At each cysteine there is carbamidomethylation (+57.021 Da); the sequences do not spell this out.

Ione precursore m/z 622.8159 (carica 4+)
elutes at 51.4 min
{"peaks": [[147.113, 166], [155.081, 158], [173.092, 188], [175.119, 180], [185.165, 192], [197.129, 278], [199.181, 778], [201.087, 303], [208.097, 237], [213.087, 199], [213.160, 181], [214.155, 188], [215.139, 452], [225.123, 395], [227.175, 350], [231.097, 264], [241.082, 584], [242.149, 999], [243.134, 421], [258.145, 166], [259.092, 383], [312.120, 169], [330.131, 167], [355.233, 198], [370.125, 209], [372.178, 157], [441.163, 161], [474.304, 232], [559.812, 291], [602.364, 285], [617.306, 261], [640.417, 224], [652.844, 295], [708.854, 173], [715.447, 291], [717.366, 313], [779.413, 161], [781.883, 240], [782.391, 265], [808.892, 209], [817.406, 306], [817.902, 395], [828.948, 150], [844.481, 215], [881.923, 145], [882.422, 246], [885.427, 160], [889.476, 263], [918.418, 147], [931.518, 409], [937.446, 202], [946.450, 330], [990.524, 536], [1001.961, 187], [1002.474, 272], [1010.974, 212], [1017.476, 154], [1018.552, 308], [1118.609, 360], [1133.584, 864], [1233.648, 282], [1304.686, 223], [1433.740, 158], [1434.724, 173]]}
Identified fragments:
  147.11 y1
  889.48 y7
  990.52 y8
  1118.61 y9
  559.81 y9++
  1233.65 y10
  1304.69 y11
  652.84 y11++
  1433.74 y12
  717.37 y12++
  781.88 y13++
  817.41 y14++
  881.92 y15++
  946.45 y16++
  1010.97 y17++
  242.15 b2
  355.23 b3
  258.15 y2-H2O
  708.85 y12-NH3++
  808.89 y14-NH3++
  937.45 y16-H2O++
  1001.96 y17-H2O++
  225.12 b2-NH3
  214.16 a2
  312.12 int. EEA-H2O
  330.13 int. EEA
  372.18 int. LEE
  782.39 y13++ iso1
  817.90 y14++ iso1
  882.42 y15++ iso1
Possible peptides:
- LQLLEEEAEEADKTLRETNEK 0.99
Modifications: none
Mass error: +0.2 ppm
Explained intensity: 46%
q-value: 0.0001
Protein match: Tropomyosin-1 (MMYC01_205753, A0A175W2K5)
Taxon: Madurella mycetomatis
Residues the ladder does not order: L1-Q2, L15-E20

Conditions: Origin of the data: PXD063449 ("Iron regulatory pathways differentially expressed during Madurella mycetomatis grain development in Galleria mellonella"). The sample was obtained from Madurella mycetomatis. Sample conditions: strain: MM55; material: mycelia; treatment: iron limitation; time: 7 days; medium: iron-deplete yeast nitrogen base with glucose and glutamine, pH 6.5; extract: SDS lysate, FASP tryptic digest. For digestion, trypsin was used. Instrument: Q Exactive, HCD.